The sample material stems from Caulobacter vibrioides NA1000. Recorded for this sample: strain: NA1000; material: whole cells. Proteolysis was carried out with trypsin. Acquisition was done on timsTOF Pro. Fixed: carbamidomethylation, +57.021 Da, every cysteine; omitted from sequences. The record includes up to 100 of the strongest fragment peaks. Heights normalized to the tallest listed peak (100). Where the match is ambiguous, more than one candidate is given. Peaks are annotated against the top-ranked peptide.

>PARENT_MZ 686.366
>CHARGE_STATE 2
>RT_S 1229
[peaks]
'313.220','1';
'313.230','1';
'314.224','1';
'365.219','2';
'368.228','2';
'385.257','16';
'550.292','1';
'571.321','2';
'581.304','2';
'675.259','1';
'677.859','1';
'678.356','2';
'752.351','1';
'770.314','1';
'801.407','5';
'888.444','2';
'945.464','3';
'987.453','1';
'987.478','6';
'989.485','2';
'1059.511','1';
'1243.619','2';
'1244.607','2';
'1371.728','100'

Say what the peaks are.
313.220 = b3+, 368.228 = y3-NH3+, 385.257 = y3+, 571.321 = y5+, 677.859 = p-NH3++, 678.356 = p-NH3++ iso1, 801.407 = b8+, 888.444 = y8+, 945.464 = y9+, 987.478 = b10+, 1059.511 = y10+, 1243.619 = y12+, 1371.728 = p+

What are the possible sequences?
KALNGTTDADPIR [0.99]